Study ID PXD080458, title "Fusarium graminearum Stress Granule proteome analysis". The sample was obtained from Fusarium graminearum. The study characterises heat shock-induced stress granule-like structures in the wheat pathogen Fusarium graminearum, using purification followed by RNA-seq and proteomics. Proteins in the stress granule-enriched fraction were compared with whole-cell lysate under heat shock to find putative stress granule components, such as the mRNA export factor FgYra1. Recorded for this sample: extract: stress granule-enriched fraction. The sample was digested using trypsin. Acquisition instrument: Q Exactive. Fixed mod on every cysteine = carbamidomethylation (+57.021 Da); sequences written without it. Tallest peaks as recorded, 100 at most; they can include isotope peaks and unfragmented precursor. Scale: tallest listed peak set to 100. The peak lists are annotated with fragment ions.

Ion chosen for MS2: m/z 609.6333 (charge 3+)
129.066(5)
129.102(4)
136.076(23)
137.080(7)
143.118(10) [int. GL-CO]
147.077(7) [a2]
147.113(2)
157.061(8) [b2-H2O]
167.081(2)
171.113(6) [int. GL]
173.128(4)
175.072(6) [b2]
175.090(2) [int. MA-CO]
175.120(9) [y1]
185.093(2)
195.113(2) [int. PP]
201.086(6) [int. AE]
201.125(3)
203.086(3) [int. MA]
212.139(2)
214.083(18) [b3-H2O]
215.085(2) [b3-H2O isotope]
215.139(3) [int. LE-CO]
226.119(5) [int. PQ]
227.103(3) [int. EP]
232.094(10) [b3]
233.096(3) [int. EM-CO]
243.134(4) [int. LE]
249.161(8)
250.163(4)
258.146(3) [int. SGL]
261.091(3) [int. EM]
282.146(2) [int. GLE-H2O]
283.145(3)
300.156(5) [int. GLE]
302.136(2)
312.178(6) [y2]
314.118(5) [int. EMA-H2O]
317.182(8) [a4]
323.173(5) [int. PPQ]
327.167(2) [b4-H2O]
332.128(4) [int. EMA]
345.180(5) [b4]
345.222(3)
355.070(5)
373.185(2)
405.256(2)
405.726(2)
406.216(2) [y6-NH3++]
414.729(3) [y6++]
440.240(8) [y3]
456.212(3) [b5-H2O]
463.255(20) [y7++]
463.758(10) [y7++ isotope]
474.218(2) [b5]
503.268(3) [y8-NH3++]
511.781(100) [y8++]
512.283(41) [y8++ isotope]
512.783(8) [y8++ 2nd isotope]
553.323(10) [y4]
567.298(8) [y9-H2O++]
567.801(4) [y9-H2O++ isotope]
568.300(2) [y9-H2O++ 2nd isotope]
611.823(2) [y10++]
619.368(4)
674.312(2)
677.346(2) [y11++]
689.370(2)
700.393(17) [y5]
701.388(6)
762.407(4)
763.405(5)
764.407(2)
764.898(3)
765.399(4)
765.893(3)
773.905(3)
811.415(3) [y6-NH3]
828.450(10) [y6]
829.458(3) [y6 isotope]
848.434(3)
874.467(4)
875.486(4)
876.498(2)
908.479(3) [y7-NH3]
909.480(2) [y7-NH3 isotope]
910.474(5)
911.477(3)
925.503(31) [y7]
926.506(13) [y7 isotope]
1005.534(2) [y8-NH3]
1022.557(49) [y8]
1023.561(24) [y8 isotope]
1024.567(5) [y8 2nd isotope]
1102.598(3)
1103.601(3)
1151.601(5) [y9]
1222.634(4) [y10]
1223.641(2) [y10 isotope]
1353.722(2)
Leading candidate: SSGLEMAEPPQFIQHR
Assignment confidence: confident
Elemental formula: C79H123N23O25S | Calculated mass: 1825.8781 Da | Precursor mass error: -0.0 ppm | Intensity explained: 79% | Cleavages seen: 14 of 15 | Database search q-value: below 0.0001 | Residues whose order the peaks leave open: none